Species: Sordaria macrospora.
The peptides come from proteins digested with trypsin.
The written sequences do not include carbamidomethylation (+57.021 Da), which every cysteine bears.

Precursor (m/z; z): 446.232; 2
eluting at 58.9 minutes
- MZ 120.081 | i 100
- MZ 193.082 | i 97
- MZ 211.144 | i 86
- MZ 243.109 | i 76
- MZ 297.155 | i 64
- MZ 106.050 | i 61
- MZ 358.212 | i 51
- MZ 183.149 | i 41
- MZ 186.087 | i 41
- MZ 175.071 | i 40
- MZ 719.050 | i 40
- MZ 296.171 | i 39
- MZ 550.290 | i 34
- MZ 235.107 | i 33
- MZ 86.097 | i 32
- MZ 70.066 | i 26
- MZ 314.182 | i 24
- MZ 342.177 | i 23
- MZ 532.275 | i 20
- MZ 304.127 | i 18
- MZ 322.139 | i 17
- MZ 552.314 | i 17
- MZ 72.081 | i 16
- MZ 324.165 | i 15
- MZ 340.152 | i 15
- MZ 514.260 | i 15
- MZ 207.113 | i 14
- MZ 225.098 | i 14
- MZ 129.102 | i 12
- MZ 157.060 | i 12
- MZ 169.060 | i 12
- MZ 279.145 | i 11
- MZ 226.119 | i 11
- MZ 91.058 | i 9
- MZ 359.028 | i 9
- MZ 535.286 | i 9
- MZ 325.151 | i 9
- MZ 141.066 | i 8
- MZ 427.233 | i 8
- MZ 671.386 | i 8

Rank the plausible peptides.
ANGVPLFSS
Confidence in the match: 0.99

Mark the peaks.
106.05 is y1 +S; 193.08 is y2 +S; 340.15 is y3 +F; 550.29 is y5 +PL; 186.09 is b2 +AN; 243.11 is b3 +G; 342.18 is b4 +V; 552.31 is b6 +PL; 175.07 is y2-H2O; 322.14 is y3-H2O; 532.28 is y5-H2O; 169.06 is b2-NH3; 225.10 is b3-H2O; 324.17 is b4-H2O; 325.15 is b4-NH3; 535.29 is b6-NH3; 314.18 is a4; 183.15 is PL-CO internal; 207.11 is FS-CO internal; 211.14 is PL internal; 235.11 is FS internal; 358.21 is PLF internal; 70.07 is imm(P); 72.08 is imm(V); 86.10 is imm(L/I); 120.08 is imm(F)